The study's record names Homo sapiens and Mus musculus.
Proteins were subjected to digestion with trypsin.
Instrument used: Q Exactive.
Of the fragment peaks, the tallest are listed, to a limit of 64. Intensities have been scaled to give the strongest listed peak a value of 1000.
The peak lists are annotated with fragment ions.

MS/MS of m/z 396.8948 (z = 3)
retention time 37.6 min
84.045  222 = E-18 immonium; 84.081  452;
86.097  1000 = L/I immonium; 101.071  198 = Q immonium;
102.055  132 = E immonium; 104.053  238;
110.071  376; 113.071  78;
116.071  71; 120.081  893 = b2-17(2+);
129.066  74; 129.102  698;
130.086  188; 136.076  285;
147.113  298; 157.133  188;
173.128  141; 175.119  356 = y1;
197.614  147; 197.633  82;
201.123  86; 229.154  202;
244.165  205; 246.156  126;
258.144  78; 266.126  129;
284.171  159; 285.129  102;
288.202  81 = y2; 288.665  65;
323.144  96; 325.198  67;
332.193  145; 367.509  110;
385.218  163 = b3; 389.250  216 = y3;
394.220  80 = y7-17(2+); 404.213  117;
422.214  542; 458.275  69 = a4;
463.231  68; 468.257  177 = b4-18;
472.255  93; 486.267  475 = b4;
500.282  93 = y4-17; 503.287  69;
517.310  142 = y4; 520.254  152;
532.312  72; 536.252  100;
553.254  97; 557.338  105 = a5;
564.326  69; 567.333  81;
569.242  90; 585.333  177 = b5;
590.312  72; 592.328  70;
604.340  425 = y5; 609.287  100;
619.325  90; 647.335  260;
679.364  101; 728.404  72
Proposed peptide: RVETVSQTLR (firm)
Mods: none
Theoretical neutral mass: 1187.6622 Da
Matched intensity: 41%
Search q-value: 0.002
Order not fixed by the main ion series: R1-E3